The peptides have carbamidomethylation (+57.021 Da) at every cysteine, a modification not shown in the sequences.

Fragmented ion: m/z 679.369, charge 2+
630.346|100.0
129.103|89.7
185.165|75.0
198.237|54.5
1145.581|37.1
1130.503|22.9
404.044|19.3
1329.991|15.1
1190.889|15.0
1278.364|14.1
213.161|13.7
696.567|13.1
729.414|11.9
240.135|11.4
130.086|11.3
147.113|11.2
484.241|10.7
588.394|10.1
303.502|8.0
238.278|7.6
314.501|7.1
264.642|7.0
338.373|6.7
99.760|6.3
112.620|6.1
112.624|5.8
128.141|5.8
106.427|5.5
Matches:
#1 IVSSNQVPEEKK 90%
Modified residues: none
Elemental formula: C58H100N16O21
Calculated monoisotopic mass: 1356.7249 Da
Matched intensity: 60%
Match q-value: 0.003
Taxon: Schistosoma mansoni
Residues the ladder does not order: I1-V2, S3-Q6, P8-K11
Matched peaks: y5 630.346, y1-H2O 129.103, a2 185.165, y10 1145.581, b2 213.161, y6 729.414, y1-NH3 130.086, y1 147.113, b5-NH3 484.241

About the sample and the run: The origin of the sample is Schistosoma mansoni. The sample: material: esophageal fragment; time: adult, 45 days after mouse infection. Proteolytic enzyme: trypsin.